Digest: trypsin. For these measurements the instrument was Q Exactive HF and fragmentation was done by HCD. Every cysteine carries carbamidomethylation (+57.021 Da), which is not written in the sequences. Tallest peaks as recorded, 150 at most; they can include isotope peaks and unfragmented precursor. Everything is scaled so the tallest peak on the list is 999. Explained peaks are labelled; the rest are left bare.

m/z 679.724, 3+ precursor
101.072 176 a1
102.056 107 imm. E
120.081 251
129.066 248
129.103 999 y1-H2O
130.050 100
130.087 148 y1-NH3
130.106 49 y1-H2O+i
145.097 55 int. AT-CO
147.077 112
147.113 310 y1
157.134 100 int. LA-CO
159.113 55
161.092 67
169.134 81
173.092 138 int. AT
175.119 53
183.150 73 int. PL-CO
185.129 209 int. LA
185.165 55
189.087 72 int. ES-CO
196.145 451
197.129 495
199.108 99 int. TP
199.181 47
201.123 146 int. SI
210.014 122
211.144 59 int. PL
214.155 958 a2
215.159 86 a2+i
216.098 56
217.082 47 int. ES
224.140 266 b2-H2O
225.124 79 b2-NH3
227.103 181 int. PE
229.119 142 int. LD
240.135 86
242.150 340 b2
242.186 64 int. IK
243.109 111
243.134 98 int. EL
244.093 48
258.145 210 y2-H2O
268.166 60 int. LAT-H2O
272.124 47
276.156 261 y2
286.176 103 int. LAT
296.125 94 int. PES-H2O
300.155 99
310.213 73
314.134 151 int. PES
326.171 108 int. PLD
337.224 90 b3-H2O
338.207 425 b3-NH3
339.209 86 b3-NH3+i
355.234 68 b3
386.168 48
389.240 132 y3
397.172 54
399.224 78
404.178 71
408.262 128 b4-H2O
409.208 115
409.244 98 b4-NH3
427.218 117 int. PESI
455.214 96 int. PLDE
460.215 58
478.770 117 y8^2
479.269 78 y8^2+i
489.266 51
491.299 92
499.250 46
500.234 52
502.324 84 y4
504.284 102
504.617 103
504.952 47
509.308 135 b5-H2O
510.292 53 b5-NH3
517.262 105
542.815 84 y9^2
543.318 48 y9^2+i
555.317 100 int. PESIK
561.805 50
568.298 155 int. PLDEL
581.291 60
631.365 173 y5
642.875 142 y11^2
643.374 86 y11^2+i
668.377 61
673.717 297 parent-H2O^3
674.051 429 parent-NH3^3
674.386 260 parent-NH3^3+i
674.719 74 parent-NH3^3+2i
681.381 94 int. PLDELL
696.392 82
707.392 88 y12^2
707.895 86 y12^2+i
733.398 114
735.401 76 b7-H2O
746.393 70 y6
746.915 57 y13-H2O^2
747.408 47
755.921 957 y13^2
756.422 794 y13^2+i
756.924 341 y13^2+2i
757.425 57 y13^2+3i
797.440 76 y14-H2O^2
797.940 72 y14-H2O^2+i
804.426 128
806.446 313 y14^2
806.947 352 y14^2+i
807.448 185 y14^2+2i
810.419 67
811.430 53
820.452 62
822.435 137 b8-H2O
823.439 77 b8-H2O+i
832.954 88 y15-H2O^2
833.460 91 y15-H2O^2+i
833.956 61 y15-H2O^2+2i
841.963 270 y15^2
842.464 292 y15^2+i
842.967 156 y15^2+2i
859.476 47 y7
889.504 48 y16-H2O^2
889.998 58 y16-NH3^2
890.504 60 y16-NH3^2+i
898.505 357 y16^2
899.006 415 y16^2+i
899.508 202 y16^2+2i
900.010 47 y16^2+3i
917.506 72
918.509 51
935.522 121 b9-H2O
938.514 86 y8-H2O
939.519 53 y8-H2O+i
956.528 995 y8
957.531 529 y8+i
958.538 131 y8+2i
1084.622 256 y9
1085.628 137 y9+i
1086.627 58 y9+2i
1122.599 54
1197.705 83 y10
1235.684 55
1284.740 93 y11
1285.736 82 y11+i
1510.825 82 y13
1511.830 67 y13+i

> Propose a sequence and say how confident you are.
QILATPESIKPLDELLEK (prob. 0.99)